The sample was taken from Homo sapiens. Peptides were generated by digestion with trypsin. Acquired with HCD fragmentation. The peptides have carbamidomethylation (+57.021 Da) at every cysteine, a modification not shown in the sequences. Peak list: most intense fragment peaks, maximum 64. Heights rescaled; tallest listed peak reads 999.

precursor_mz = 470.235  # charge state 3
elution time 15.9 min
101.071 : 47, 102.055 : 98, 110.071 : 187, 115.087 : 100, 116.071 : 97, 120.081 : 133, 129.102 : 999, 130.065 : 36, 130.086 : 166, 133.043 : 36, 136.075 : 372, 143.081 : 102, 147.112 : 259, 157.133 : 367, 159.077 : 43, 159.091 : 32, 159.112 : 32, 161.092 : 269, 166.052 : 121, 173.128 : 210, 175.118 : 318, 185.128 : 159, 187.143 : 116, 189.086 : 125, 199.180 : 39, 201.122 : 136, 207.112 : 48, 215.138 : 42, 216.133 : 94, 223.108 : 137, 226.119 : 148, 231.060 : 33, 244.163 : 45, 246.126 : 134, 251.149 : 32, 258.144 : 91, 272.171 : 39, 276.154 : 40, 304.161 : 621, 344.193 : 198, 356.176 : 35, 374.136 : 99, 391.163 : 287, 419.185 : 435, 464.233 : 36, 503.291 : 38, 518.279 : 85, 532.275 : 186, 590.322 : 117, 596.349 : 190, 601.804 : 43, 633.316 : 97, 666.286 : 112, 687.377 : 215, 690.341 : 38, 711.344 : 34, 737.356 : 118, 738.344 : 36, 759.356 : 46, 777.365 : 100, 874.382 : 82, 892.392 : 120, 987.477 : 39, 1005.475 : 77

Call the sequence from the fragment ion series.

Neutral precursor mass: 1407.683 Da, from m/z 470.235 at charge 3+.

The y series goes from the C-terminus, and its starting value is water plus a proton (19.018):
y1 175.118: +156.100 = R
y2 304.161: +129.043 = E
y3 419.185: +115.024 = D
y4 532.275: +113.090 = L/I
y5 633.316: +101.041 = T
y6 690.341: +57.025 = G
y7 777.365: +87.024 = S
y8 892.392: +115.027 = D
y9 1005.475: +113.083 = L/I
Delta (MH+ - last y): 403.22 = a stretch that the mass alone does not identify

Together the steps give (403.22 Da)LDSGTLDER, with each open stretch written as its mass. I and L are not distinguished.

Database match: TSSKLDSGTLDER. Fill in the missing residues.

TSSK weighs 403.207, for the gap of 403.22.
Its calculated mass is 1407.684 Da, and the precursor gives 1407.683.

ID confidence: very strong, 99%
Peaks accounted for: 102.055 imm(E) | 161.092 a2 | 175.118 y1 | 189.086 b2 | 304.161 y2 | 419.185 y3 | 464.233 p-H2O³⁺ | 532.275 y4 | 601.804 y11-H2O²⁺ | 633.316 y5 | 690.341 y6 | 759.356 b8-NH3 | 777.365 y7 | 874.382 y8-H2O | 892.392 y8 | 987.477 y9-H2O | 1005.475 y9